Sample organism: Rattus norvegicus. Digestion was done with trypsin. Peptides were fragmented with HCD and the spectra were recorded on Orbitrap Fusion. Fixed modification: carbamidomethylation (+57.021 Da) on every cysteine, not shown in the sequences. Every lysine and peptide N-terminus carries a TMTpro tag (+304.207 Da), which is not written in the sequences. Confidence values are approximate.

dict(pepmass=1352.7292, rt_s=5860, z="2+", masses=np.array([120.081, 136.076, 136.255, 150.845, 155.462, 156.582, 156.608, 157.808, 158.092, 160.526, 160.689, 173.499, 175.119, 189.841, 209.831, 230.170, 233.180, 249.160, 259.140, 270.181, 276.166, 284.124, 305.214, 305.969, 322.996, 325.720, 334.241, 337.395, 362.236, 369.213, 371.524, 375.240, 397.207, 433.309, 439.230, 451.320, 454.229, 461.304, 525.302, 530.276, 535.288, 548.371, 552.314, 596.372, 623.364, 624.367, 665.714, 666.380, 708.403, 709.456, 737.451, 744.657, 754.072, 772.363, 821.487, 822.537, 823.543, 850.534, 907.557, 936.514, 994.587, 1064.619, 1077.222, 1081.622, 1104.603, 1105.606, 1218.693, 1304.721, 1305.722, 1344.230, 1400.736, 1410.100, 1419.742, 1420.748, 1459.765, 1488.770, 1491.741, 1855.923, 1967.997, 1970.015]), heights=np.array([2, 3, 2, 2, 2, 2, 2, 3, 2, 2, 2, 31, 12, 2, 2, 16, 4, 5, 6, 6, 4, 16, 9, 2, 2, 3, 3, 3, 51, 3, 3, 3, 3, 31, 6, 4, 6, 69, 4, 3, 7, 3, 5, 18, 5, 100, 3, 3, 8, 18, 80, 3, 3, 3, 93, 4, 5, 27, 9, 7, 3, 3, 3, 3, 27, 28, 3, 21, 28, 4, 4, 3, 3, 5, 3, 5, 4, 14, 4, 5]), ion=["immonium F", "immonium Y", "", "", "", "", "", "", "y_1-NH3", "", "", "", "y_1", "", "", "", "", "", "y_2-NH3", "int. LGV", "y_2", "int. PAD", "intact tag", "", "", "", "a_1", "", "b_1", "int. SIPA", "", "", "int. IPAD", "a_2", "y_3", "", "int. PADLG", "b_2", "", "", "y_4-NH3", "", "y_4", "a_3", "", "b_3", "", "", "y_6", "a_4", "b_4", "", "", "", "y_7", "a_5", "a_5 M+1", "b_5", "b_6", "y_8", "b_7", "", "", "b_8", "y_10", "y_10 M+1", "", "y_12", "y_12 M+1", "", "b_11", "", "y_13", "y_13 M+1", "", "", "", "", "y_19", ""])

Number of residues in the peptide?
23 residues.

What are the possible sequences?
1) GVYIIGSSGFDSIPADLGVLYTR | 99%

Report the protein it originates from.
Saccharopine dehydrogenase-like oxidoreductase (Sccpdh, Q6AY30), residues 145 to 167.

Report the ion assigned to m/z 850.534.
The m/z 850.534 peak is b_5, meaning the first 5 residues (GVYII), charge 1+.